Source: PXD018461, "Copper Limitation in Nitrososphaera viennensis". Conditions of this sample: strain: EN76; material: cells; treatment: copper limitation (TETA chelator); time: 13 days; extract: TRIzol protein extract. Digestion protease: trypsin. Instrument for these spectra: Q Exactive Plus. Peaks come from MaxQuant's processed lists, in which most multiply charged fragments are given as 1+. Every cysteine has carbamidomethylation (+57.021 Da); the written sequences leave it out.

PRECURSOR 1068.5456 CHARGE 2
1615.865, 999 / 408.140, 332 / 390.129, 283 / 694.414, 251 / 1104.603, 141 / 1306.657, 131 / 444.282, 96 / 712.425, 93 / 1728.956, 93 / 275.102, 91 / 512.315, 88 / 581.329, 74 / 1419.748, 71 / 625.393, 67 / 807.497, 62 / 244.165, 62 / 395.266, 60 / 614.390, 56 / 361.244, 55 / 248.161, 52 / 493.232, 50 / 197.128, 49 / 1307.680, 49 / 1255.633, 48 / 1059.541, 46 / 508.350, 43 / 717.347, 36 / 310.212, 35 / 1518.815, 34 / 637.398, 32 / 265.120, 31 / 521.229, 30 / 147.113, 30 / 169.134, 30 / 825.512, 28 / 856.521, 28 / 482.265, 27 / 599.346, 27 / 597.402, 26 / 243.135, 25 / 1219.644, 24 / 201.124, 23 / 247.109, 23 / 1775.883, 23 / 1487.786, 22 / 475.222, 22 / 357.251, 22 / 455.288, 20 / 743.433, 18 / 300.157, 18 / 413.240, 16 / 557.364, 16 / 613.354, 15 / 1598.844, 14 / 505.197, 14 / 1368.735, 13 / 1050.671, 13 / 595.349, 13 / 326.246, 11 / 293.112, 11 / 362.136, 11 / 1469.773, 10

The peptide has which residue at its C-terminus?
K, lysine.

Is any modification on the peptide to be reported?
No, there is none to report.

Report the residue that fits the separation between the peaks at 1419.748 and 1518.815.
Gap: 99.067 | Match: valine (V) | Residue mass: 99.068

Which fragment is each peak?
mz,ion
147.113,y1 +K
248.161,y2 +T
361.244,y3 +L
1104.603,y11
1306.657,y13 +SD
1419.748,y14 +I
1518.815,y15 +V
1615.865,y16 +P
1728.956,y17 +I
293.112,b2 +EY
408.140,b3 +D
521.229,b4 +I
717.347,b6 +PV
1598.844,y16-NH3
275.102,b2-H2O
390.129,b3-H2O
265.120,a2
493.232,a4
1059.541,precursor-H2O^2
169.134,internal PV-CO
197.128,internal PV
201.124,internal IS
310.212,internal IPV

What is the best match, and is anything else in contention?
EYDIPVISDGGIRTSGDLTK
Conf.: 99%

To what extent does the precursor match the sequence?
Calculation gives m/z 1068.5446, hence an error of +0.9 ppm.

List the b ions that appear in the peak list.
b2, b3, b4 and b6.